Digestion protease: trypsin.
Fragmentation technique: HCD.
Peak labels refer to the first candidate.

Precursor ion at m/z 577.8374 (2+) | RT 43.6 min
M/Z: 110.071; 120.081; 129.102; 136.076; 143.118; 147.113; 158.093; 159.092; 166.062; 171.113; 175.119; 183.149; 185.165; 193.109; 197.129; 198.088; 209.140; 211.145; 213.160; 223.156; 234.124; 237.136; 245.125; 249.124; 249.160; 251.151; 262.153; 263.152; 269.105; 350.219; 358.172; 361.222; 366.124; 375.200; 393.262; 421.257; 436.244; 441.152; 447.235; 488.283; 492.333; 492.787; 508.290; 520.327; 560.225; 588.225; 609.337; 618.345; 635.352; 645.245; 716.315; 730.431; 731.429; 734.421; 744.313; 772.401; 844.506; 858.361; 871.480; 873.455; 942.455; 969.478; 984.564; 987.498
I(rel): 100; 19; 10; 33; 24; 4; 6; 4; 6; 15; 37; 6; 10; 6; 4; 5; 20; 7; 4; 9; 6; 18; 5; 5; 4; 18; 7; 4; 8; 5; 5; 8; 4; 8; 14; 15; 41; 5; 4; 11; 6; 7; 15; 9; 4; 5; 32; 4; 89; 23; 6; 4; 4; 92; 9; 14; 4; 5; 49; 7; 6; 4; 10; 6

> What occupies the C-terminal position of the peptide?
Residue: arginine (R).

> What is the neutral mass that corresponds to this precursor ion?
The expression (m/z − 1.00728) × 2 evaluates to 1153.660 Da.

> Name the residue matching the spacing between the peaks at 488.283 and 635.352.
Observed 147.069, residue mass 147.068, matched to phenylalanine (F).

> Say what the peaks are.
175.119 = y1; 375.200 = y3; 488.283 = y4; 635.352 = y5; 734.421 = y6; 871.480 = y7; 436.244 = y7++; 984.564 = y8; 492.787 = y8++; 171.113 = b2; 421.257 = b4; 520.327 = b5; 158.093 = y1-NH3; 358.172 = y3-NH3; 143.118 = a2; 393.262 = a4; 492.333 = a5; 209.140 = HV-CO internal; 223.156 = LH-CO internal; 237.136 = HV internal; 251.151 = LH internal; 350.219 = LHV internal; 110.071 = imm(H); 120.081 = imm(F)

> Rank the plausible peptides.
  GLLHVFLAER | very strong
Probable second peptide in the scan: HMDGFGVNTYTFVSR (3+, m/z 577.60): 262.153 = y2; 269.105 = b2; 361.222 = y3; 508.290 = y4; 588.225 = b5; 609.337 = y5; 645.245 = b6; 744.313 = b7; 772.401 = y6; 858.361 = b8; 987.498 = y8